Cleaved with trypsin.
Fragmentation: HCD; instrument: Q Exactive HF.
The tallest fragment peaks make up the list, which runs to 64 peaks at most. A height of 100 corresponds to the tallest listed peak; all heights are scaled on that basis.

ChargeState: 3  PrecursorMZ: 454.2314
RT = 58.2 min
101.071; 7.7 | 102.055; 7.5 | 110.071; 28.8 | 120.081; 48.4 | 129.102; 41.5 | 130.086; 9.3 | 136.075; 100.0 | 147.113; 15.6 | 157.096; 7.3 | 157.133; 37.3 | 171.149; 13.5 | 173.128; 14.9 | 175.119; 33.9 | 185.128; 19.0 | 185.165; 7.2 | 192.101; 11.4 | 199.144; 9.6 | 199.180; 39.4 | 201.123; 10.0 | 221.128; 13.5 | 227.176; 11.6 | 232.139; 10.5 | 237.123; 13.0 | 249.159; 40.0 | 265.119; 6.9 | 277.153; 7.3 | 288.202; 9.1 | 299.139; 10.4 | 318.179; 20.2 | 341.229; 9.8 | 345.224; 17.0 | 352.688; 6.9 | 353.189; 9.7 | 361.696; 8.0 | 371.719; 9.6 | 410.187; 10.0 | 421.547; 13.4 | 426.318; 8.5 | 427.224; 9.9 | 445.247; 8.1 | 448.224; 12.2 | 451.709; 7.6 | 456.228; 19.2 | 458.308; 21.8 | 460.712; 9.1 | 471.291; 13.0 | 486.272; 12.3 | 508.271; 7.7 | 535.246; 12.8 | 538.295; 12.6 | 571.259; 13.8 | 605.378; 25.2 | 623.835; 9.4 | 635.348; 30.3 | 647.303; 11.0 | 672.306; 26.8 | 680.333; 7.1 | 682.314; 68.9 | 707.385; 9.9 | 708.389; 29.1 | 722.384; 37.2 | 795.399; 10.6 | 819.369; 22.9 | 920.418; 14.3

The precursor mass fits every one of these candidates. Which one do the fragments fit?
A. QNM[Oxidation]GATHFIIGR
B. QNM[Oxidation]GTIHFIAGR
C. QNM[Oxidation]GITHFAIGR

Chosen: A (QNM[Oxidation]GATHFIIGR). Ion matches (b and y): 7 for A, 3 for B and 4 for C.

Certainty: confident, 99%
Peak assignments:
a1: 101.071
immonium H: 110.071
immonium F: 120.081
y1: 175.119
y2: 232.139
y3: 345.224
y6 2+: 371.719
precursor-H2O 3+: 448.224
y4: 458.308
y9 2+: 486.272
y5: 605.378